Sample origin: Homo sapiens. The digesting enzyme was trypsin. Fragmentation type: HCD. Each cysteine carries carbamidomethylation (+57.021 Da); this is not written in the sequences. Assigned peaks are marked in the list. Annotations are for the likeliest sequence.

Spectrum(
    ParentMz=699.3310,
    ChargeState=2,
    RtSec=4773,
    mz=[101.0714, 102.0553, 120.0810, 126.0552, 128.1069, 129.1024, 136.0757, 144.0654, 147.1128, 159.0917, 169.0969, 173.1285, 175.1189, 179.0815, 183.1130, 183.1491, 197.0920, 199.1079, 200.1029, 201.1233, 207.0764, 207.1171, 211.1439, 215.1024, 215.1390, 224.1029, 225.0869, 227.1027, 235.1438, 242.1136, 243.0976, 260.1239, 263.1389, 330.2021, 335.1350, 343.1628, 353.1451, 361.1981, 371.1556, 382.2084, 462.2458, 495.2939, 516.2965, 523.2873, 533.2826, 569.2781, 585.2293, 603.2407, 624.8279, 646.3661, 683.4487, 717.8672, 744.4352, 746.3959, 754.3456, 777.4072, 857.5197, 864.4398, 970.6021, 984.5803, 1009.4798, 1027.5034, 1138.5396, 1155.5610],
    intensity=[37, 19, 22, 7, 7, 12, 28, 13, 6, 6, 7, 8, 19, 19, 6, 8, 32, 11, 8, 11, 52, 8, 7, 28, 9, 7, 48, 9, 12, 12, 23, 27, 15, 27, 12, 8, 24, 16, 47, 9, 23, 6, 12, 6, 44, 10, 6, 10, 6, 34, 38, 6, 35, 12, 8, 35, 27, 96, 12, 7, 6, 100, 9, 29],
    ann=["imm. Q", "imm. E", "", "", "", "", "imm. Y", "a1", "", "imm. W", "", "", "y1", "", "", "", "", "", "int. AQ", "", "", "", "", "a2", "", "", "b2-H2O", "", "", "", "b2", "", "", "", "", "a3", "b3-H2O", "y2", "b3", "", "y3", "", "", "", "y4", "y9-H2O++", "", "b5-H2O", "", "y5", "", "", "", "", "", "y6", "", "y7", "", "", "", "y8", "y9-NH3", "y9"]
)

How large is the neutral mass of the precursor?
The neutral mass is 1396.647 Da, from (m/z − 1.00728) × 2.

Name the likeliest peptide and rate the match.
[Acetyl]-EAQYSMLATWR (prob. 99%)

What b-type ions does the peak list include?
b2 and b3.

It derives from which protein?
Tumor necrosis factor receptor superfamily member 1A (TNFRSF1A, P19438), residues 398 to 408.

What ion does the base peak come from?
For m/z 1027.5034, the assignment is y8: the last 8 residues (YSMLATWR), charge 1+.